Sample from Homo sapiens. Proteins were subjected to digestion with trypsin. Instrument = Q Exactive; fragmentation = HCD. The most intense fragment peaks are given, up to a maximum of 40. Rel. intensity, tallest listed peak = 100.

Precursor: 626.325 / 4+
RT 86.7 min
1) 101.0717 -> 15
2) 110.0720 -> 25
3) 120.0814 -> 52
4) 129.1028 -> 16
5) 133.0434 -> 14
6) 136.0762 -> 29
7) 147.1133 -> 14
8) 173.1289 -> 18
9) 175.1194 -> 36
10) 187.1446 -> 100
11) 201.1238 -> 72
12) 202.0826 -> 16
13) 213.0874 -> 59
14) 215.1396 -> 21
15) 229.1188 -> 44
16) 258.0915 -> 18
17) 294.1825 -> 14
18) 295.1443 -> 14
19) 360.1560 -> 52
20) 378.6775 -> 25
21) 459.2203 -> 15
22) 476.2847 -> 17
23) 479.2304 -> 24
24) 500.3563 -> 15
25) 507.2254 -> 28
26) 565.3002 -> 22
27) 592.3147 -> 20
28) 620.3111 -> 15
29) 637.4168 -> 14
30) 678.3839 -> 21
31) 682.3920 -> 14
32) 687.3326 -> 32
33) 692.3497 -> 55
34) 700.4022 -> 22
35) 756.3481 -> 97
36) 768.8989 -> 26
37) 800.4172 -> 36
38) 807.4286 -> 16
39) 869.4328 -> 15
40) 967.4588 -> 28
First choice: K(gg)VLASSLNSLPDFFLPEAM(ox)HR
Posterior probability: 90%
Theoretical neutral mass: 2501.2737 Da
Explained intensity: 37%
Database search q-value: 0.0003
From protein: tRNA (32-2'-O)-methyltransferase regulator THADA (THADA, Q6YHU6)
Order taken from the database: K1-S6, L7-F14, P16-H20
Fragment annotation:
175.1194: y1
756.3481: y6
378.6775: y6^2+
869.4328: y7
700.4022: b6
692.3497: y6-CH4SO
682.3920: b6-H2O
360.1560: internal-PDF
507.2254: internal-PDFF
620.3111: internal-PDFFL
110.0720: imm H
120.0814: imm F